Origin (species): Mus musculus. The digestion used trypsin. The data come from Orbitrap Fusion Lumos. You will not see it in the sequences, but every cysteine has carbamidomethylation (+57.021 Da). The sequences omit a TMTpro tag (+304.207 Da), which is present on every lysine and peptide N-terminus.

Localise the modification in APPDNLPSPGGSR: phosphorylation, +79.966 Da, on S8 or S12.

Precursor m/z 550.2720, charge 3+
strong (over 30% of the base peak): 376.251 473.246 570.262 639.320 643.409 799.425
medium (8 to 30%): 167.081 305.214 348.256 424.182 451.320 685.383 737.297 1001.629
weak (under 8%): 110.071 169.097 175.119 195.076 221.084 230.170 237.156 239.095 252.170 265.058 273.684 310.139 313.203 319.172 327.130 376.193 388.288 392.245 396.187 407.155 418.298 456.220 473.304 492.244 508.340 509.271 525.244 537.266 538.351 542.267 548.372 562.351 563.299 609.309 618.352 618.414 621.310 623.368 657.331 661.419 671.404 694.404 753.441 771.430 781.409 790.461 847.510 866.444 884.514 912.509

It sits on S8: APPDNLPS[+79.9663]PGGSR. When tested against y3 at 319.172, y4 at 376.193 and y5 at 473.246, the placement at S8 holds and the placement at S12 does not.

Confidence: 0.99
What each peak is: y1 = 175.12, int(PS[+79.9663]) = 265.06, tag ion = 305.21, int(PPD) = 310.14, y3 = 319.17, int(PDN) = 327.13, a1 = 348.26, y4 = 376.19, b1 = 376.25, int(PPDN) = 424.18, y5-NH3 = 456.22, y5 = 473.25, b2 = 473.30, int(PPDNL) = 537.27, y6-H3PO4 = 542.27, y7-H3PO4 = 639.32, b4 = 685.38, y7 = 737.30, a5 = 771.43, b5-H2O = 781.41, b5 = 799.43, y9-H3PO4 = 866.44, a6 = 884.51, b6 = 912.51